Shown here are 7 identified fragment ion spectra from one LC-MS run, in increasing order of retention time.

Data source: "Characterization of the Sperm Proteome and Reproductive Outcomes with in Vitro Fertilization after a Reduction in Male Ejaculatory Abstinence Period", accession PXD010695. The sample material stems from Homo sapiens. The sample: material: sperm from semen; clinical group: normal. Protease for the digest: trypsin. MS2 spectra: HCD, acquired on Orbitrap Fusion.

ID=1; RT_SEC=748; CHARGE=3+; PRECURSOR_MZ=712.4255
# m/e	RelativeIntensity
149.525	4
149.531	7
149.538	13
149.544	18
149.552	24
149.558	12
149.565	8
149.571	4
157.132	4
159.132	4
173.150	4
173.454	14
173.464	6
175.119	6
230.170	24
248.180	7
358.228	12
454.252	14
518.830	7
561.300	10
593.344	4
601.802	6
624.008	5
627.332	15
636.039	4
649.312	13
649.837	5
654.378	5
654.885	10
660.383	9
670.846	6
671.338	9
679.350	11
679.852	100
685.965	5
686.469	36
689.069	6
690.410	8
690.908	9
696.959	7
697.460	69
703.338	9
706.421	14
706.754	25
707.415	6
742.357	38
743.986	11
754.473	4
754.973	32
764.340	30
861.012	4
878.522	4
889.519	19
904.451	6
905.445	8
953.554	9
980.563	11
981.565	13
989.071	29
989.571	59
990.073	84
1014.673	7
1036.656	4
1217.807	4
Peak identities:
whole tag	230.170
b1+	358.228
b6++	561.300
b4+	627.332
b8-NH3++	649.837
y6++	686.469
parent-H2O+++	706.421
parent-NH3+++	706.754
y7++	754.973
b5+	764.340
y9++	861.012
y10++	889.519
y5+	1014.673
Match: [+229.1629]-QGPDDK[+229.1629]PPSK[+229.1629]K[+229.1629] plus a sodium ion in place of a proton (+21.982 Da), site not determined 90%

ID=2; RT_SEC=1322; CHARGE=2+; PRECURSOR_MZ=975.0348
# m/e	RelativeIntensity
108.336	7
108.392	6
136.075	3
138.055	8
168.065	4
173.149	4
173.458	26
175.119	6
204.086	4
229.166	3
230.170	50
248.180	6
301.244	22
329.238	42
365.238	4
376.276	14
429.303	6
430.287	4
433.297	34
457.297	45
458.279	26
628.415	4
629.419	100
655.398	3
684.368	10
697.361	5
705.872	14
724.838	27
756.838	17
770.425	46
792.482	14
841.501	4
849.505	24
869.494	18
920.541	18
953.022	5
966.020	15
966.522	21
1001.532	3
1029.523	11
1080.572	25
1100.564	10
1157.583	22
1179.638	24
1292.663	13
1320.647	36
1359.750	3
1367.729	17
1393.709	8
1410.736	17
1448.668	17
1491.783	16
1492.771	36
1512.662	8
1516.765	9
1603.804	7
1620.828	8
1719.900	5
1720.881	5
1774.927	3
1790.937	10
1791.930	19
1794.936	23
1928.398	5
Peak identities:
immonium Y	136.075
whole tag	230.170
a1+	301.244
b1+	329.238
y1+	376.276
a2+	429.303
y2+	433.297
b2+	457.297
y4+	629.419
b4+	655.398
b5+	770.425
y5+	792.482
a6+	841.501
y6+	849.505
b6+	869.494
y7+	920.541
parent-H2O++	966.020
parent-NH3++	966.522
a7+	1001.532
b7+	1029.523
y8+	1080.572
b8+	1100.564
b9+	1157.583
y9+	1179.638
b10+	1320.647
y12+	1492.771
b12+	1516.765
y13-NH3+	1603.804
y13+	1620.828
Match: [+229.1629]-VQPTN[+0.9840]VC[+57.0215]AGYPVGK[+229.1629] 99%
Mods: a TMT 6/10/11-plex tag on the N-terminus, deamidation on N5, carbamidomethylation on C7 and a TMT 6/10/11-plex tag on K14
Mass error: +2.9 ppm
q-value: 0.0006

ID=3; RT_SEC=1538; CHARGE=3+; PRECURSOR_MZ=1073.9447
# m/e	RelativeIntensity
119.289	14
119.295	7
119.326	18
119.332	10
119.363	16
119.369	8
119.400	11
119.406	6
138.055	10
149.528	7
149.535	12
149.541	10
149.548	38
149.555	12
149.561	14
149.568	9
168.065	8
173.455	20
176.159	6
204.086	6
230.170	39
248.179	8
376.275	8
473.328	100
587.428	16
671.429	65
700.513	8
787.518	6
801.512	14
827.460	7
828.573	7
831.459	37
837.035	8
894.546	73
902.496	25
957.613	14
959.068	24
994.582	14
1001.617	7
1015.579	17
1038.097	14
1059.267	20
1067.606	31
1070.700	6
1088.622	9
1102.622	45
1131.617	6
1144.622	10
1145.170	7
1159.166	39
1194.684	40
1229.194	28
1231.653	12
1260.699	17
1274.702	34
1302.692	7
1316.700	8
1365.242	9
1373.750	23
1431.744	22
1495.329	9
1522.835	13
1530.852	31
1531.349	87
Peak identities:
whole tag	230.170
y1+	376.275
y2+	473.328
b1+	587.428
y4+	671.429
b2+	700.513
b8++	801.512
b3+	828.573
y5+	831.459
b9++	837.035
b10++	894.546
y6+	902.496
b4+	957.613
b11++	959.068
b12++	994.582
y7+	1015.579
b13++	1038.097
parent-H2O+++	1067.606
b5+	1070.700
b14++	1102.622
y17++	1131.617
y8+	1144.622
b15++	1159.166
b16++	1194.684
y9+	1231.653
b17++	1274.702
y10+	1302.692
y20++	1316.700
b19-NH3++	1365.242
b19++	1373.750
y11+	1431.744
Match: [+229.1629]-K[+229.1629]LQELSSK[+229.1629]ADEASELAC[+57.0215]PTPK[+229.1629] picked at isotope +1 99%
Mods: a TMT 6/10/11-plex tag on the N-terminus, a TMT 6/10/11-plex tag on K1, a TMT 6/10/11-plex tag on K8, carbamidomethylation on C17 and a TMT 6/10/11-plex tag on K21
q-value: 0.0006

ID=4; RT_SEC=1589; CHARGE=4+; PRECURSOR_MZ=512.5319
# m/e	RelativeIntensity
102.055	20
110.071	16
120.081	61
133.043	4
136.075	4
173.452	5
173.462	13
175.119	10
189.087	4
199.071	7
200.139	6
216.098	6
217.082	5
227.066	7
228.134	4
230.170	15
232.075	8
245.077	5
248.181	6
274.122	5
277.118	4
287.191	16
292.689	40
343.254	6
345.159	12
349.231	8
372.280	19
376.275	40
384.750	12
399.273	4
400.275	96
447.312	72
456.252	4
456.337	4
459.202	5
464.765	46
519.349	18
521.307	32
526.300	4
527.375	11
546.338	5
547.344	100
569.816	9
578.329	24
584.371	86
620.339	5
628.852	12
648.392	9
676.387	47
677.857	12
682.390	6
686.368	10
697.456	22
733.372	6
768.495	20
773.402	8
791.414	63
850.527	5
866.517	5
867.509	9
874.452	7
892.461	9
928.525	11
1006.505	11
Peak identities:
immonium E	102.055
immonium H	110.071
immonium F	120.081
immonium C(cam)	133.043
internal-DT-CO	189.087
internal-DT-H2O	199.071
internal-NL-CO	200.139
internal-TN	216.098
internal-DT	217.082
internal-ED-H2O	227.066
internal-NL	228.134
whole tag	230.170
internal-C[+57.0215]A	232.075
internal-ED	245.077
internal-LC[+57.0215]	274.122
internal-FE	277.118
b1+	287.191
y3++	292.689
internal-LC[+57.0215]A	345.159
y4++	349.231
a2+	372.280
y1+	376.275
y5++	384.750
b2+	400.275
y2+	447.312
y6-NH3++	456.252
internal-NLC[+57.0215]A	459.202
y6++	464.765
a3+	519.349
y7++	521.307
b3+	547.344
y8-NH3++	569.816
y8++	578.329
y3+	584.371
y9-NH3++	620.339
y9++	628.852
a4+	648.392
b4+	676.387
y10-NH3++	677.857
y10++	686.368
y4+	697.456
y5+	768.495
b5-H2O+	773.402
b5+	791.414
b6-H2O+	874.452
b6+	892.461
y6+	928.525
b7+	1006.505
Match: [+229.1629]-GLFEDTNLC[+57.0215]AIHAK[+229.1629] 99%
Mods: a TMT 6/10/11-plex tag on the N-terminus, carbamidomethylation on C9 and a TMT 6/10/11-plex tag on K14
Mass error: +0.5 ppm
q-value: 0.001

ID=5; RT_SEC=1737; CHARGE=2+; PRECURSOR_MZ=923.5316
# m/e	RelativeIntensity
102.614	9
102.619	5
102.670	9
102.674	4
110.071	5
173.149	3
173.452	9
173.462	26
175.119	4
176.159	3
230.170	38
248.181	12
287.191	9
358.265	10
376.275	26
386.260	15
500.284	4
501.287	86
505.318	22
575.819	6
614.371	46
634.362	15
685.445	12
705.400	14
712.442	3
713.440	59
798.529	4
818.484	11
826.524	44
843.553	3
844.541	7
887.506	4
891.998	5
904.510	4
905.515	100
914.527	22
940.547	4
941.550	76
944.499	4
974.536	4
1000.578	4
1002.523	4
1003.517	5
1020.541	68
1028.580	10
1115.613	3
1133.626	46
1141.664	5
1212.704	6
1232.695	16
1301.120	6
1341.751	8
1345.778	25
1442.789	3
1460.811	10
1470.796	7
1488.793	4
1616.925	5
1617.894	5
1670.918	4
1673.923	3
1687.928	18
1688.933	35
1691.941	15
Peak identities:
whole tag	230.170
b1+	287.191
a2+	358.265
y1+	376.275
b2+	386.260
b3+	501.287
y2+	505.318
b4+	614.371
y3+	634.362
a5+	685.445
y4+	705.400
b5+	713.440
a6+	798.529
y5+	818.484
b6+	826.524
y6-H2O+	887.506
y6+	905.515
parent-H2O++	914.527
b7+	941.550
y7-H2O+	1002.523
y7-NH3+	1003.517
y7+	1020.541
b8+	1028.580
y8-H2O+	1115.613
y8+	1133.626
b9+	1141.664
b10+	1212.704
y9+	1232.695
b11+	1341.751
y10+	1345.778
y11-H2O+	1442.789
y11+	1460.811
b12+	1470.796
Match: [+229.1629]-GVDLVLN[+0.9840]SLAEEK[+229.1629] 99%
Mods: a TMT 6/10/11-plex tag on the N-terminus, deamidation on N7 and a TMT 6/10/11-plex tag on K13
Mass error: -0.8 ppm
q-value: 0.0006

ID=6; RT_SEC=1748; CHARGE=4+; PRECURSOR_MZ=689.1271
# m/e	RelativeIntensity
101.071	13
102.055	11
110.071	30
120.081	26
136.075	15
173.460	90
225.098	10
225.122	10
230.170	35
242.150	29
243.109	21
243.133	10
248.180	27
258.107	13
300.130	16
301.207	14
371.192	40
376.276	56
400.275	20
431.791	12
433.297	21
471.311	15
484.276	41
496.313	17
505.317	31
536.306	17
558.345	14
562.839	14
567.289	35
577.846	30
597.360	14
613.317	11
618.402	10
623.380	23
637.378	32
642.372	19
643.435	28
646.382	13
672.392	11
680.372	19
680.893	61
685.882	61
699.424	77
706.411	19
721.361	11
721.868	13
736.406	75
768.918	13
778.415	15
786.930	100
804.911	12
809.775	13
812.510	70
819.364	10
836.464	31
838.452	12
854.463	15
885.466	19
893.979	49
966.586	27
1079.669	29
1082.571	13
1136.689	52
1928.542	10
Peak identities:
immonium Q	101.071
immonium E	102.055
immonium Y	136.075
b2-NH3+	225.122
whole tag	230.170
b2+	242.150
internal-EI	243.133
internal-QE	258.107
b3+	371.192
y1+	376.276
y3++	431.791
b4+	484.276
y4++	496.313
y2+	505.317
y5++	577.846
b5+	597.360
y6++	642.372
y7++	685.882
y8++	736.406
y9-NH3++	778.415
y9++	786.930
y10++	836.464
b7+	854.463
y11-NH3++	885.466
y11++	893.979
b9+	1082.571
Match: IQEIIEQLDVTTSEYEK[+229.1629]EK[+229.1629] 99%
Mods: a TMT 6/10/11-plex tag on K17 and a TMT 6/10/11-plex tag on K19
Mass error: +0.2 ppm
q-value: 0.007

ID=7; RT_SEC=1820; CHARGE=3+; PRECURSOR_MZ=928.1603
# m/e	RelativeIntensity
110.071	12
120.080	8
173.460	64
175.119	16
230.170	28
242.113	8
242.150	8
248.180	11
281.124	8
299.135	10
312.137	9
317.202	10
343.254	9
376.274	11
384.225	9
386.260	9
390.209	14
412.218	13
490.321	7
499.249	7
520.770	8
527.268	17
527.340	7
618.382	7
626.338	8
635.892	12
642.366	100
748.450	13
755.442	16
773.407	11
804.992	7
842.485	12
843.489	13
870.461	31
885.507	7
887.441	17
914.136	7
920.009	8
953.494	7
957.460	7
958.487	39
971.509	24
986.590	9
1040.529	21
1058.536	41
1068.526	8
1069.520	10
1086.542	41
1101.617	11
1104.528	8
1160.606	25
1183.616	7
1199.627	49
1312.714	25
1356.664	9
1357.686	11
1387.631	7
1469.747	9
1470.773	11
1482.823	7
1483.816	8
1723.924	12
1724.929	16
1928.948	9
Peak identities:
immonium H	110.071
immonium F	120.080
y1+	175.119
whole tag	230.170
internal-SPG	242.113
internal-LQ	242.150
internal-PGSG	299.135
b1+	317.202
a2+	386.260
y3+	390.209
internal-PGSGL	412.218
y4+	527.268
b3+	527.340
y5+	626.338
b4+	642.366
y6+	773.407
b6+	870.461
y7+	887.441
b7-H2O+	953.494
y8+	958.487
b7+	971.509
b8-H2O+	1040.529
b8+	1058.536
y9-H2O+	1068.526
y9-NH3+	1069.520
y9+	1086.542
y10+	1199.627
y11+	1312.714
b12+	1356.664
b13+	1469.747
y13+	1482.823
y13+ isotope	1483.816
y16+	1723.924
y16+ isotope	1724.929
Match: [+229.1629]-SPLDPMTSPGSGLILQANFVHSQR picked at isotope +1 99%
Mods: a TMT 6/10/11-plex tag on the N-terminus
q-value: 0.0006